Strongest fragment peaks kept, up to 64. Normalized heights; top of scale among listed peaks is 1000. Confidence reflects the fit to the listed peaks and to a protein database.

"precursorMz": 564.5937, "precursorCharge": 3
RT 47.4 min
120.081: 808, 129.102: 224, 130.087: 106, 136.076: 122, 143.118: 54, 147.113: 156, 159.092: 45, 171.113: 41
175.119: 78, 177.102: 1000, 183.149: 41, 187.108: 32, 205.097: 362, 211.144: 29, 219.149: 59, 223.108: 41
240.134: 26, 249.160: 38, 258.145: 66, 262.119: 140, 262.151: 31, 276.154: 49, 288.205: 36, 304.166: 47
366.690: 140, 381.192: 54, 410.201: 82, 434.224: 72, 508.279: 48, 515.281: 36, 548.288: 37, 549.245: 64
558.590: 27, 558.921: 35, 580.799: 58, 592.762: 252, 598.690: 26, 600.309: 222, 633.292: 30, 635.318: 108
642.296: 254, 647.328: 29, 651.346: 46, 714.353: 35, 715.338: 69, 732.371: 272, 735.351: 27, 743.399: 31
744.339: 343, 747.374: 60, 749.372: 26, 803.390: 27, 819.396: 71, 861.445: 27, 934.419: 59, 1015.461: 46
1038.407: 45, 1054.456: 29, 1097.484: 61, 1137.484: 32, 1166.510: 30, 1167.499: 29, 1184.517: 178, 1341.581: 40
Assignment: GFGFVSYDNRDSAEK 0.99
Modifications: none | Calculated mass: 1690.7587 Da | Mass error: +0.3 ppm | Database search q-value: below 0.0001 | From protein: RRM domain-containing protein (Esi_0079_0044, D7G6S0) | Residues: 203-217 | Taxon: Ectocarpus siliculosus | Observed mass: 1690.759 Da | Order taken from the database: G1-F2, N9-R10, S12-A13
Fragment matches: y1 147.113; y2 276.154; y4 434.224; y5 549.245; y7 819.396; y7^2+ 410.201; y8 934.419; y9 1097.484; y10 1184.517; y10^2+ 592.762; y11^2+ 642.296; y13^2+ 744.339; b2 205.097; b3 262.119; y1-H2O 129.102; y1-NH3 130.087; y2-H2O 258.145; y10-H2O 1166.510; y10-NH3 1167.499; y11-H2O^2+ 633.292; a2 177.102; precursor-H2O^3+ 558.590; precursor-NH3^3+ 558.921; VS internal 187.108; GFV internal 304.166; imm F 120.081; imm Y 136.076

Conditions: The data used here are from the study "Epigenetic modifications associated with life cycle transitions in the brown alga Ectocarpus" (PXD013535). The sample was obtained from Ectocarpus siliculosus. Experimental condition: strain: Ec32; material: histones from isolated nuclei; extract: acid-extracted histones, SDS-PAGE gel band, protease digest. Digested with trypsin. The measurements used Q Exactive HF-X as the mass spectrometer and HCD for fragmentation.